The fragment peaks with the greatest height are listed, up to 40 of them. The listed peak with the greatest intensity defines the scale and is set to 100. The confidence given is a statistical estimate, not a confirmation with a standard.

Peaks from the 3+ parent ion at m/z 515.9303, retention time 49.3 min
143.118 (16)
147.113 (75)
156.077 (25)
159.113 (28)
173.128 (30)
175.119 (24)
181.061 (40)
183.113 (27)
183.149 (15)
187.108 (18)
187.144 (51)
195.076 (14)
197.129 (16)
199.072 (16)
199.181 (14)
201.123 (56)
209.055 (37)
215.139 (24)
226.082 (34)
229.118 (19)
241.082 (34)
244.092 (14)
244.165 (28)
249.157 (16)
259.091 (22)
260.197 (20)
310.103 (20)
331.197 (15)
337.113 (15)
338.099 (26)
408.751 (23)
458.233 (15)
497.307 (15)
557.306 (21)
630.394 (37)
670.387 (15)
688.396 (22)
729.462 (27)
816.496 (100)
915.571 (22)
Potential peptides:
1. ENEEEVSVDRVLK, secure
PTMs: none | Formula: C64H108N18O26 | Monoisotopic mass: 1544.7682 Da | Precursor mass error: +0.6 ppm | Bond coverage: 7 of 12 | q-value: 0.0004 | Protein: S-methyl-5'-thioadenosine phosphorylase (MTAP, F7C819) | Order not fixed by the main ion series: E1-N2, D9-V11
Peak labels:
143.118 (16) (unassigned)
147.113 (75) (y(1))
156.077 (25) (unassigned)
159.113 (28) (unassigned)
173.128 (30) (unassigned)
175.119 (24) (unassigned)
181.061 (40) (unassigned)
183.113 (27) (unassigned)
183.149 (15) (unassigned)
187.108 (18) (unassigned)
187.144 (51) (unassigned)
195.076 (14) (unassigned)
197.129 (16) (unassigned)
199.072 (16) (unassigned)
199.181 (14) (unassigned)
201.123 (56) (unassigned)
209.055 (37) (unassigned)
215.139 (24) (unassigned)
226.082 (34) (b(2)-H2O)
229.118 (19) (unassigned)
241.082 (34) (unassigned)
244.092 (14) (b(2))
244.165 (28) (unassigned)
249.157 (16) (unassigned)
259.091 (22) (unassigned)
260.197 (20) (y(2))
310.103 (20) (unassigned)
331.197 (15) (unassigned)
337.113 (15) (unassigned)
338.099 (26) (unassigned)
408.751 (23) (y(7)^2)
458.233 (15) (int SVDR)
497.307 (15) (unassigned)
557.306 (21) (unassigned)
630.394 (37) (y(5))
670.387 (15) (unassigned)
688.396 (22) (unassigned)
729.462 (27) (y(6))
816.496 (100) (y(7))
915.571 (22) (y(8))

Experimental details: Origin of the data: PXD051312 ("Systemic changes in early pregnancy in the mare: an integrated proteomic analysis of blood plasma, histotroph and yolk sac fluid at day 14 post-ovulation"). Species sampled: Equus caballus. The protein sample was treated with trypsin for digestion. How were the ions fragmented? By HCD.